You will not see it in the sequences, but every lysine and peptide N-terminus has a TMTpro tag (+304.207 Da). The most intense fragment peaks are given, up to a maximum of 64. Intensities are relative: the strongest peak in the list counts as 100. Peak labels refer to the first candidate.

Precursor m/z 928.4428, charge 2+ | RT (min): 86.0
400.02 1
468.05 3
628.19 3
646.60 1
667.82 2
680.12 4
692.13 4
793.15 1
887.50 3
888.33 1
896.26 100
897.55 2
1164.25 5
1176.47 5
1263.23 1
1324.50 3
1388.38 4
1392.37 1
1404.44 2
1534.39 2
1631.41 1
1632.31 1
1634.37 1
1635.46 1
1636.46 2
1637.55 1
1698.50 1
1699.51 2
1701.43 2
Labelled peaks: 692.13 is y6+, 1176.47 is y11+, 1388.38 is y13+, 468.05 is b1+, 680.12 is b3+, 793.15 is b4+, 1164.25 is b8+, 1392.37 is b10+
Putative peptide: M[Dioxidation]PDLNAADVEAAM[Oxidation]R
Confidence in the match: uncertain, 40%
Other contenders: none

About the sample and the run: The sample derives from Bacillus phage SPO1. Recorded for this sample: material: phage-infected cell lysate; extract: soluble protein after heat treatment (PISA); multiplexed conditions: buffer control, 3′3′-cGAMP 200 µM, 3′3′-cGG 200 µM; heat gradient 48–58 °C. Proteins were subjected to digestion with trypsin. The mass spectrometer used was Orbitrap Eclipse, with CID as the fragmentation method. Low-resolution MS/MS; allow 0.5 m/z on fragment masses.